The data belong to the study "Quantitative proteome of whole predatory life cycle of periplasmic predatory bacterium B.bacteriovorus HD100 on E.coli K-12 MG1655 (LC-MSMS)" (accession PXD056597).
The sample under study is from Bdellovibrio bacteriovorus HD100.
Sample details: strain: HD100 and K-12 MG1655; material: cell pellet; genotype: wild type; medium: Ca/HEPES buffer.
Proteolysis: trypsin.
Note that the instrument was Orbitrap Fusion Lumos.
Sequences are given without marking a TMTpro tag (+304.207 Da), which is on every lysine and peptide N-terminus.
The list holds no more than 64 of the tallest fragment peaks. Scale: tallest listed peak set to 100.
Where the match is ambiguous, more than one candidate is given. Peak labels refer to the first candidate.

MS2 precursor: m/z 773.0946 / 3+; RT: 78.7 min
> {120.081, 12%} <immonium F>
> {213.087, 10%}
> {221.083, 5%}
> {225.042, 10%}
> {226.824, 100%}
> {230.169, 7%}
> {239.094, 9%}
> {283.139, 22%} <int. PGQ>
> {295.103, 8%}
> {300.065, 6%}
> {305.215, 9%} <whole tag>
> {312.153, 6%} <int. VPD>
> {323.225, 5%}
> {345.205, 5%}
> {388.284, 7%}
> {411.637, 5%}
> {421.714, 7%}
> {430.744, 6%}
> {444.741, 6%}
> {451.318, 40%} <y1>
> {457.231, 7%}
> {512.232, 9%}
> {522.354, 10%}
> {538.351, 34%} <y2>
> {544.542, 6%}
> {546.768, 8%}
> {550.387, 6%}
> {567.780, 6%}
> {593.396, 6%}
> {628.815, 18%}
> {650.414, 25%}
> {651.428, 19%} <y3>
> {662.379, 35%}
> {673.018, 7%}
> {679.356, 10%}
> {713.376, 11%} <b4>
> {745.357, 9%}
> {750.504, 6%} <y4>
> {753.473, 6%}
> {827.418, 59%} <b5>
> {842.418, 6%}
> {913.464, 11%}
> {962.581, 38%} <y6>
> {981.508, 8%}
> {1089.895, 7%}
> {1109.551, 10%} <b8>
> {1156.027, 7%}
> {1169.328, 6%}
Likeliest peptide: SGYTNPGQFVPDVISK 99%
Modifications: only the fixed ones
Error: +0.4 ppm
Backbone bonds with an ion: 8 of 15
Organism: Bdellovibrio bacteriovorus
Observed mass: 2316.262 Da
Residues the ladder does not order: S1-T4, P6-Q8, F9-V10, P11-D12